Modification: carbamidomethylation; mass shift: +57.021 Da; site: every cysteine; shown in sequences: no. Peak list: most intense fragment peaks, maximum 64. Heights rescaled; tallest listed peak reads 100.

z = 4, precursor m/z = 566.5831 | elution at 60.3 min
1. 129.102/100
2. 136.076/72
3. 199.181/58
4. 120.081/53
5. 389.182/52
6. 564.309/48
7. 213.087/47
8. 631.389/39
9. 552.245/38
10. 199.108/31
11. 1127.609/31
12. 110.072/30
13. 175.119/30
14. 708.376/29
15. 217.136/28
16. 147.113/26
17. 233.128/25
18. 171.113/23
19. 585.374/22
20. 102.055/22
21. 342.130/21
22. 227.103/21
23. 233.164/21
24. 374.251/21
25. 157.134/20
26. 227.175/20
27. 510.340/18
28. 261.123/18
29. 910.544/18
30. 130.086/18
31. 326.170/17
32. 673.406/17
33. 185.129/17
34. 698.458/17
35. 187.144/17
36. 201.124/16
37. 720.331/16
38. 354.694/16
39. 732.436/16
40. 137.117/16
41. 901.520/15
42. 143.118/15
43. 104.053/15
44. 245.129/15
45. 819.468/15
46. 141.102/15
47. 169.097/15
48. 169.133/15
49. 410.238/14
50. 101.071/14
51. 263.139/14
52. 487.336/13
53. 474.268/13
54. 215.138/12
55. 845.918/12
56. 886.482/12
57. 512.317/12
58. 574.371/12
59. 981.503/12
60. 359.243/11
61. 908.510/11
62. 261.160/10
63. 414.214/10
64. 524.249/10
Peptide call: ILKSKGLAPDLPEDLYHLIK
Estimated confidence: good
Mods: none | Theoretical neutral mass: 2262.2988 Da | Source protein: Small ribosomal subunit protein uS15 (RPS13, P62277) | Position in protein: 74-93 | Organism: Homo sapiens | Observed mass: 2262.303 Da
Identified fragments: immonium E = 102.06, immonium H = 110.07, y1-H2O = 129.10, y1-NH3 = 130.09, immonium Y = 136.08, y1 = 147.11, b3-H2O(2+) = 169.13, y3(2+) = 187.14, a2 = 199.18, b2 = 227.18, internal PDL = 326.17, internal PED = 342.13, internal LYH = 414.21, y4 = 510.34, b10(2+) = 512.32, y9(2+) = 564.31, y5 = 673.41, y7 = 901.52, y9 = 1127.61

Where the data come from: Sample: Homo sapiens. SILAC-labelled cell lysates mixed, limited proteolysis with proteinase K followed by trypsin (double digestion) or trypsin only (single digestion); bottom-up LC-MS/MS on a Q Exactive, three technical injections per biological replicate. Experimental condition: material: cell lysate; method: SILAC, Q Exactive; silac pair: MCF-10A vs MCF-7. The peptides result from digestion with trypsin. Peptide fragmentation: HCD.